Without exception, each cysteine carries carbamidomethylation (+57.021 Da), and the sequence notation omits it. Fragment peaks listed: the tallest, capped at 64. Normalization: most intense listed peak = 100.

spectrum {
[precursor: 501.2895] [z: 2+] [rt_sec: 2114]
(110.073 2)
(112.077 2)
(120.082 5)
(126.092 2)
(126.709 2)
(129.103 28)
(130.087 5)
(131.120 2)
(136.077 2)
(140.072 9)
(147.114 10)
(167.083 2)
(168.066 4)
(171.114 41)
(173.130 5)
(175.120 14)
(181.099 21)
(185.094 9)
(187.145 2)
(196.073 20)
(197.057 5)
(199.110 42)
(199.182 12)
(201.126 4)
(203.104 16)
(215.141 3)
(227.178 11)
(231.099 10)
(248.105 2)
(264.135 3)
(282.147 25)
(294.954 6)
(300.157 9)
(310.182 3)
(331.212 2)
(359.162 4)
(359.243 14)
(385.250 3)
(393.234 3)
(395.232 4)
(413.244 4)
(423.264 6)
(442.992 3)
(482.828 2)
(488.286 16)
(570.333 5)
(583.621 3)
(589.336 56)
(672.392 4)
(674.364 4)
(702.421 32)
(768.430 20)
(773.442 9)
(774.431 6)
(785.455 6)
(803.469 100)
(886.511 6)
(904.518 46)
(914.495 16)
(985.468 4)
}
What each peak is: a2 171.11; y1 175.12; b2-H2O 181.10; internal TT-H2O 185.09; internal TL-CO 187.15; b2 199.11; internal TT 203.10; internal TL 215.14; internal TE 231.10; b3-H2O 282.15; b3 300.16; y3 359.24; a4 385.25; y7-H2O^2 393.23; b4-H2O 395.23; b4 413.24; y4 488.29; y5 589.34; y6 702.42; y7-H2O 785.46; y7 803.47; y8-H2O 886.51; y8 904.52
Proposed sequence: PTTLTEALR
Chance of being right: 99%
Mass error: +9.1 ppm; Matched intensity: 67%; Protein match: Ephexin-1 (NGEF, Q8N5V2); Precursor neutral mass: 1000.564 Da; Order not fixed by the main ion series: A7-L8

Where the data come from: Sample source (organism): Homo sapiens. Spectra were acquired by HCD fragmentation.